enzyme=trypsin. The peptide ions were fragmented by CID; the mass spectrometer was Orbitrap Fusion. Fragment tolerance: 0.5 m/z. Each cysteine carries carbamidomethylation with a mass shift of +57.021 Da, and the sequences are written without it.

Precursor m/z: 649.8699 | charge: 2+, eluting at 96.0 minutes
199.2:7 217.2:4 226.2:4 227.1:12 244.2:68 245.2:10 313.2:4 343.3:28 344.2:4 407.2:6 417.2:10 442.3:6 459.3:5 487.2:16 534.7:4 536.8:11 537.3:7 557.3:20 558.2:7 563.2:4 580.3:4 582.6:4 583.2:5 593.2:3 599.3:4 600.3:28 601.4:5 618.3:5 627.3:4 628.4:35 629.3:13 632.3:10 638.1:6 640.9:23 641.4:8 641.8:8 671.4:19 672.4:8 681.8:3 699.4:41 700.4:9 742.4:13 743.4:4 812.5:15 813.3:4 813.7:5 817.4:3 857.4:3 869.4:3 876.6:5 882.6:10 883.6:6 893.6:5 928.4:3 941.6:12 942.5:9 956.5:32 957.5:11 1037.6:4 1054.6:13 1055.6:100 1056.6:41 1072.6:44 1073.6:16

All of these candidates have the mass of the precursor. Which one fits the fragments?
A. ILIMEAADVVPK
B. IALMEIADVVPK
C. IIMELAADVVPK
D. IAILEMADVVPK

C

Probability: 0.99
Fragment assignments:
ion	m/z
y2+	244.2
y3+	343.3
y4+	442.3
y5+	557.3
y6+	628.4
y7+	699.4
y8+	812.5
y9+	941.6
y10+	1072.6
y10++	536.8
b2+	227.1
b4+	487.2
b5+	600.3
b6+	671.4
b7+	742.4
b8+	857.4
b9+	956.5
b10+	1055.6
y2-H2O+	226.2
y10-H2O+	1054.6
b10-H2O+	1037.6
a2+	199.2
a4+	459.3
prec-H2O++	640.9
y5+ isotope	558.2
b5+ isotope	601.4
y6+ isotope	629.3
b6+ isotope	672.4
y7+ isotope	700.4
b7+ isotope	743.4
y8+ isotope	813.3
y9+ isotope	942.5
b9+ isotope	957.5
b10+ isotope	1056.6
y10+ isotope	1073.6